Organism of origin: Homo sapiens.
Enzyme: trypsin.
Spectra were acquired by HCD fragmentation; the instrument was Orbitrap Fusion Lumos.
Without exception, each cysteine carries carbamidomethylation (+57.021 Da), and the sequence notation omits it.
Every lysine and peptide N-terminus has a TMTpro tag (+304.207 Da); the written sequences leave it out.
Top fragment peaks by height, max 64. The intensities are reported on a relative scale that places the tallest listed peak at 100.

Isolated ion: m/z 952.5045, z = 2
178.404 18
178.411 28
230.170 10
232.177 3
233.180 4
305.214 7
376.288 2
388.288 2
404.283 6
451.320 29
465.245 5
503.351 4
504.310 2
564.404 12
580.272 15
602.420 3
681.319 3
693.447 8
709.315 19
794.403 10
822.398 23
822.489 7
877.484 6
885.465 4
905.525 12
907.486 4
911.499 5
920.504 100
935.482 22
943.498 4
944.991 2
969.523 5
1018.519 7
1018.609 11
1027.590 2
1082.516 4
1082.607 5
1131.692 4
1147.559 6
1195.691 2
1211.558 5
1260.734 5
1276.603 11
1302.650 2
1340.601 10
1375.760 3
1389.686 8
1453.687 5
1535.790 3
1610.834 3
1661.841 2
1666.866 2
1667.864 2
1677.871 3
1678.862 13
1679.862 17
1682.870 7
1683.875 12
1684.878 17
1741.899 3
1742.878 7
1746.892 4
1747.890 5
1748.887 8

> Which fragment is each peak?
451.32: y1; 564.40: y2; 693.45: y3; 822.49: y4; 969.52: y5; 1082.61: y6; 1195.69: y7; 465.25: b1; 580.27: b2; 709.32: b3; 822.40: b4; 935.48: b5; 1082.52: b6; 1211.56: b7; 1340.60: b8; 1453.69: b9; 905.53: y5-CH4SO; 1018.61: y6-CH4SO; 1131.69: y7-CH4SO; 1260.73: y8-CH4SO; 1375.76: y9-CH4SO; 1018.52: b6-CH4SO; 1147.56: b7-CH4SO; 1276.60: b8-CH4SO; 1389.69: b9-CH4SO; 681.32: a3; 794.40: a4; 907.49: a5; 920.50: p-CH4SO++; 943.50: p-H2O++; 305.21: cleaved tag

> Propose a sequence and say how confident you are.
CDEILM[Oxidation]EEIK, near certain

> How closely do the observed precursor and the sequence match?
+0.9 ppm, based on a calculated m/z of 952.5037.

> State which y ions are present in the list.
y1, y2, y3, y4, y5, y6 and y7.

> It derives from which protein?
E3 ubiquitin-protein ligase BRE1A (RNF20, Q5VTR2), residues 905 to 914.

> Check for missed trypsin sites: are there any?
Zero missed sites.